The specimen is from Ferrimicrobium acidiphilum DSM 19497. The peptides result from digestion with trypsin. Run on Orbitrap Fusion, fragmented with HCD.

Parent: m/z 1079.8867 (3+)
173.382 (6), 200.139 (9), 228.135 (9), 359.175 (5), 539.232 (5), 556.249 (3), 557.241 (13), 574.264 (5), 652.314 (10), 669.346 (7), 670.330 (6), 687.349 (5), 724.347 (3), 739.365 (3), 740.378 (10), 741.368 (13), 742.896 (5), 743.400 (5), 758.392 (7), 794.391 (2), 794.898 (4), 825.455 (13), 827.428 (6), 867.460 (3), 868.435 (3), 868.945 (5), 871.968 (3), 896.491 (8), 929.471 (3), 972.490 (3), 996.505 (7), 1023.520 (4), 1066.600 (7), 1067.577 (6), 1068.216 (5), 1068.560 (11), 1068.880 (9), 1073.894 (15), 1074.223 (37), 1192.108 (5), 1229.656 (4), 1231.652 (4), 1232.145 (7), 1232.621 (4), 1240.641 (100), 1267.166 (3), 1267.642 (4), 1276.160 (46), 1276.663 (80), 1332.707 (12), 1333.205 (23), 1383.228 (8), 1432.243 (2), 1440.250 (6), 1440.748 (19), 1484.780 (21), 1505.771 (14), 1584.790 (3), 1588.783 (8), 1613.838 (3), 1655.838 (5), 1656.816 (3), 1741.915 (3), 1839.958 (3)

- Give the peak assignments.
  825.46: y7 | 896.49: y8 | 1066.60: y10 | 1229.66: y11 | 1484.78: y14 | 742.90: y14++ | 1613.84: y15 | 1741.92: y16 | 972.49: y18++ | 1192.11: y22++ | 1240.64: y23++ | 1276.16: y24++ | 1332.71: y25++ | 1383.23: y26++ | 1440.25: y27++ | 1505.77: y28++ | 228.14: b2 | 359.18: b3 | 574.26: b5 | 687.35: b6 | 758.39: b7 | 1231.65: y23-H2O++ | 1232.15: y23-NH3++ | 1267.17: y24-H2O++ | 1267.64: y24-NH3++ | 556.25: b5-H2O | 557.24: b5-NH3 | 669.35: b6-H2O | 670.33: b6-NH3 | 740.38: b7-H2O | 741.37: b7-NH3 | 1276.66: b12-H2O | 868.44: b16-H2O++ | 868.95: b16-NH3++ | 996.51: b19-NH3++ | 200.14: a2 | 1073.89: precursor-H2O+++ | 1074.22: precursor-NH3+++ | 743.40: y14++ iso1 | 1333.21: y25++ iso1 | 1440.75: y27++ iso1

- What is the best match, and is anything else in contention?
  1. QVMNTIAPPQLTSDKEPGTYGIAPSLYFAK (prob. 99%)

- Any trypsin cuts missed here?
  1, on the C-terminal side of K15.

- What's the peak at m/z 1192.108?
  What appears at m/z 1192.108 is y22++, namely the last 22 residues (PQLTSDKEPGTYGIAPSLYFAK), charge 2+.

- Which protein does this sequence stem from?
  Bacterial membrane protein YfhO (FEAC_09650, A0A0D8FVE5), residues 540 to 569.

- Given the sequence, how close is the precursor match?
  Theoretical m/z = 1079.8882, thus error = -1.4 ppm.